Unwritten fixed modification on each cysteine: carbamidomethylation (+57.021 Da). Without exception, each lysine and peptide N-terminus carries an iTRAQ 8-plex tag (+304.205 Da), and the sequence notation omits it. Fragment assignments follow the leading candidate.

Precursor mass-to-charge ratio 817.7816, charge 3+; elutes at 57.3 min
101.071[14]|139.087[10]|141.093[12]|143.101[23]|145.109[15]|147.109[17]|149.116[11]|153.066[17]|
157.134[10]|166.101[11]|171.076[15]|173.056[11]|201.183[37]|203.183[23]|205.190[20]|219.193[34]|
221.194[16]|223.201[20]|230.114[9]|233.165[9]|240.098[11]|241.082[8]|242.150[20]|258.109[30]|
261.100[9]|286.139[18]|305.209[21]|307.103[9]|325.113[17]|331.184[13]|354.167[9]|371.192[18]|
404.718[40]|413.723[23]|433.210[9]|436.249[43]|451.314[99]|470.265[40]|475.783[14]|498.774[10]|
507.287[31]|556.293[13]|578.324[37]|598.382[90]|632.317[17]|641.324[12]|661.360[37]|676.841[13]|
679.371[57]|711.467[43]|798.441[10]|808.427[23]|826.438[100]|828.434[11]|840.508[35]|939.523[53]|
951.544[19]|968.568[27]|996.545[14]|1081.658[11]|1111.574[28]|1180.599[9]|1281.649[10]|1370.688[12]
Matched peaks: 101.071 [immonium Q]; 173.056 [GN[Deamidated] internal]; 230.114 [QE-CO internal]; 240.098 [QE-H2O internal]; 242.150 [IQ internal]; 258.109 [QE internal]; 286.139 [IGN[Deamidated] internal]; 305.209 [tag ion]; 371.192 [IQE internal]; 436.249 [b1]; 451.314 [y1]; 475.783 [y5-H2O++]; 507.287 [b2]; 578.324 [b3]; 598.382 [y2]; 661.360 [b4-H2O]; 679.371 [b4]; 711.467 [y3]; 798.441 [a5]; 808.427 [b5-H2O]; 826.438 [b5]; 840.508 [y4]; 939.523 [b6]; 951.544 [y5-NH3]; 968.568 [y5]; 996.545 [b7]; 1081.658 [y6]; 1111.574 [b8]; 1180.599 [b9-H2O]; 1281.649 [b10-H2O]; 1370.688 [b11]
Assignment: MAATFIGN[Deamidated]STAIQELFK [almost certain, 99%]
Share of listed intensity explained: 63% | Bonds covered: 14 of 16 | Residues whose order the peaks leave open: S9-A11

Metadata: Digestion was done with trypsin. Mass spectrometer: Q Exactive.